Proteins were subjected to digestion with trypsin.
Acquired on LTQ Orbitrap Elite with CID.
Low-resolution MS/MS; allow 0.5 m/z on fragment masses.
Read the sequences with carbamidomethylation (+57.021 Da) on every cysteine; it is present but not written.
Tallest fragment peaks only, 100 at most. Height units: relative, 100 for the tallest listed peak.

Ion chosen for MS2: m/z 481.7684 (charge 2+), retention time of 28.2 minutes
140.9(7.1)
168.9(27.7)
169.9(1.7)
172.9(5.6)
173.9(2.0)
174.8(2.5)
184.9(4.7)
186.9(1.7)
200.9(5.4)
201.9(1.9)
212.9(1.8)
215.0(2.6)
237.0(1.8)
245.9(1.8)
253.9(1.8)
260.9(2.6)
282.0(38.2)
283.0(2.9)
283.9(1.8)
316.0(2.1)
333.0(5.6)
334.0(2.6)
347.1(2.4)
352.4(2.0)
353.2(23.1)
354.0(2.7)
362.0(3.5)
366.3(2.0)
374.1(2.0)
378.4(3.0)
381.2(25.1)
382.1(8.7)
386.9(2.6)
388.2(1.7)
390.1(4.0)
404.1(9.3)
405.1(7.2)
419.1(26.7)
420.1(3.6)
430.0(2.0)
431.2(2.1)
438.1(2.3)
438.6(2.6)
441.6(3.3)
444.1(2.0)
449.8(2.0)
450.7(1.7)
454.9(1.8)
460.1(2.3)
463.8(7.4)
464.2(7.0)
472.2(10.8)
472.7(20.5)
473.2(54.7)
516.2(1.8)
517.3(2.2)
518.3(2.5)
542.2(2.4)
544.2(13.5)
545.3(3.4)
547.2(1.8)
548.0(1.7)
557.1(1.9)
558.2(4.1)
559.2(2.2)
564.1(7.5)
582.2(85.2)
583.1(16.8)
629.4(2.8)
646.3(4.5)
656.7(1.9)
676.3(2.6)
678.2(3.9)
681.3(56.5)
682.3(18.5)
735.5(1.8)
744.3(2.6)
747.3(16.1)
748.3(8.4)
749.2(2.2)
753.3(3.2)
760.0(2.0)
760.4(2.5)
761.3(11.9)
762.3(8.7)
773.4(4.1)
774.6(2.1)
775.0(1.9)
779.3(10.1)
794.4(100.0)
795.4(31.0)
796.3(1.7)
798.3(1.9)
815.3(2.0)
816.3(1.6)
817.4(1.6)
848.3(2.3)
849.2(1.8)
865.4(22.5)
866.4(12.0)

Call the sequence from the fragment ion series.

Since the precursor at m/z 481.7684 has charge 2+, its neutral mass is 961.522 Da.

y series, reading in from the C-terminus, initial value water plus a proton (19.018):
y? 362.0: +343.0 = unidentified residues
y? 419.1: +57.1 = G
y? 582.2: +163.1 = Y
y? 681.3: +99.1 = V
y? 794.4: +113.1 = L/I
y? 865.4: +71.0 = A
Gap from the last y ion to MH+: 97.1 = P

b series, read from the N-terminus, starting from a proton (1.007):
b2 168.9: +167.9 = perhaps A + P (order unknown)
b3 282.0: +113.1 = L/I
b4 381.2: +99.2 = V
b5 544.2: +163.0 = Y

That gives PALVYG<343.0>; these steps do not settle the rest. L is written for L/I.

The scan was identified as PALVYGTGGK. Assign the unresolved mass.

343.0 = TGGK (calculated 343.186)
The whole peptide comes to 961.523 Da, against 961.522 measured.

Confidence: confident, 99%
Identified fragments: 168.9: b2 | 282.0: b3 | 353.2: a4 | 362.0: y4 | 381.2: b4 | 382.1: b4 iso1 | 419.1: y5 | 420.1: y5 iso1 | 473.2: precursor-H2O(2+) | 544.2: b5 | 545.3: b5 iso1 | 582.2: y6 | 583.1: y6 iso1 | 681.3: y7 | 682.3: y7 iso1 | 794.4: y8 | 795.4: y8 iso1 | 865.4: y9 | 866.4: y9 iso1